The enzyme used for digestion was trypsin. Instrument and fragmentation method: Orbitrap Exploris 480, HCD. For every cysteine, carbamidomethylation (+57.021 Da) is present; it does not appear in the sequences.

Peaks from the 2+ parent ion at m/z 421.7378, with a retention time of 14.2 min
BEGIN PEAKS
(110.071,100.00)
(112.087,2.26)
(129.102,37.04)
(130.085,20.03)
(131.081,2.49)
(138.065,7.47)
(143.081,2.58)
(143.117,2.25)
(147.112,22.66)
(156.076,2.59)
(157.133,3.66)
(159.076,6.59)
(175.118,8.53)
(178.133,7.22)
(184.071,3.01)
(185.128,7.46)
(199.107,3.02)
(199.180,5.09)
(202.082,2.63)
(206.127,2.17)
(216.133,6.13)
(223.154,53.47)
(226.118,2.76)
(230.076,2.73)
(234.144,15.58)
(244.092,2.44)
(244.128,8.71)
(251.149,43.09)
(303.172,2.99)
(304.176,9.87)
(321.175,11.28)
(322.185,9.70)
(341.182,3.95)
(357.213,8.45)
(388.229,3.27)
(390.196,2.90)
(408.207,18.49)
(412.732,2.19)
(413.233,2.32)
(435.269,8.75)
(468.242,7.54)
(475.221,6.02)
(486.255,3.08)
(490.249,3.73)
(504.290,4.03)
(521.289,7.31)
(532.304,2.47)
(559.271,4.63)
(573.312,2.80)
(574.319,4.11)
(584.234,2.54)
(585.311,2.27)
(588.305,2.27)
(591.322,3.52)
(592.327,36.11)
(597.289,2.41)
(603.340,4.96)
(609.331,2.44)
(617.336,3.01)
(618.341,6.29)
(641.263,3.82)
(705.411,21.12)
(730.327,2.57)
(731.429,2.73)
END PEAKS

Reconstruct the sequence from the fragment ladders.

Neutral mass 841.461 Da (precursor m/z 421.7378, 2+).

Series: y; read from: C-terminus; start: water plus a proton (19.018):
y1 147.112: +128.094 = K
y2 234.144: +87.032 = S
y3 321.175: +87.031 = S
y4 408.207: +87.032 = S
y5 521.289: +113.082 = L/I
y6 592.327: +71.038 = A
y7 705.411: +113.084 = L/I
What is left from the last y ion to MH+: 137.06 = H

From a start of one proton (1.007), the b ions read from the N-terminal end:
b2 251.149: +250.142 = a mass that would fit H + L/I
b3 322.185: +71.036 = A
b4 435.269: +113.084 = L/I
b6 609.331: +174.062 = a mass that would fit S + S
MH+ less water exceeds the last b ion by 215.13, corresponding to a mass that would fit K + S

The assignment is HLALSSSK, and calculation gives its mass as 841.466 Da. The steps do not tell L from I, so the letters chosen there are not shown by the ladders.

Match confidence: confident, 99%
Ions assigned:
  147.112 y1
  234.144 y2
  321.175 y3
  408.207 y4
  521.289 y5
  592.327 y6
  705.411 y7
  251.149 b2
  322.185 b3
  435.269 b4
  609.331 b6
  129.102 y1-H2O
  130.085 y1-NH3
  216.133 y2-H2O
  390.196 y4-H2O
  574.319 y6-H2O
  304.176 b3-H2O
  504.290 b5-H2O
  591.322 b6-H2O
  223.154 a2
  412.732 parent-H2O++
  157.133 LA-CO internal
  185.128 LA internal
  110.071 Imm-H
  413.233 parent-H2O++ M+1